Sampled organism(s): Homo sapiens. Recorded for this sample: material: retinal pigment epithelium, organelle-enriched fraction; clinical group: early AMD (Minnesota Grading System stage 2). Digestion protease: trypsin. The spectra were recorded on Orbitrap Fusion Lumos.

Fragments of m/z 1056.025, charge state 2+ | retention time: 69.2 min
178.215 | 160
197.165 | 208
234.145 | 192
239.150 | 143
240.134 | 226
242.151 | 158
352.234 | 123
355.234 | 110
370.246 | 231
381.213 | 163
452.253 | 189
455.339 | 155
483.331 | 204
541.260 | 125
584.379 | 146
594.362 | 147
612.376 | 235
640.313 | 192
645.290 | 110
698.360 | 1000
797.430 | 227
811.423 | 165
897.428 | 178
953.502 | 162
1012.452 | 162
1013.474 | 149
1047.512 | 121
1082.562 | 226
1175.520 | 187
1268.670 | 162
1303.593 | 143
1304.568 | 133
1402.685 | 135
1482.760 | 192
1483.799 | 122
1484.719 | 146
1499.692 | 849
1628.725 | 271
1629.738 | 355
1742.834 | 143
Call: KQLIEPVQYDEQGMAFSK, probability 99%
Modified residues: none
Chemical formula: C94H147N23O30S
Share of listed intensity explained: 56%
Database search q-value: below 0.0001
From protein: Small ribosomal subunit protein uS9m (MRPS9, P82933)
Protein positions: 254-271
Protein's organism: Homo sapiens
Observed mass: 2110.035 Da
Matched peaks:
y2+: 234.145
y3+: 381.213
y4+: 452.253
y6+: 640.313
y8+: 897.428
y9+: 1012.452
y10+: 1175.520
y13+: 1499.692
y14+: 1628.725
b3+: 370.246
b4+: 483.331
b5+: 612.376
b2-H2O+: 239.150
b2-NH3+: 240.134
b3-H2O+: 352.234
b5-H2O+: 594.362
a4+: 455.339
a5+: 584.379
prec-NH3++: 1047.512
internal-QL: 242.151
internal-QLI: 355.234
y14+ M+1: 1629.738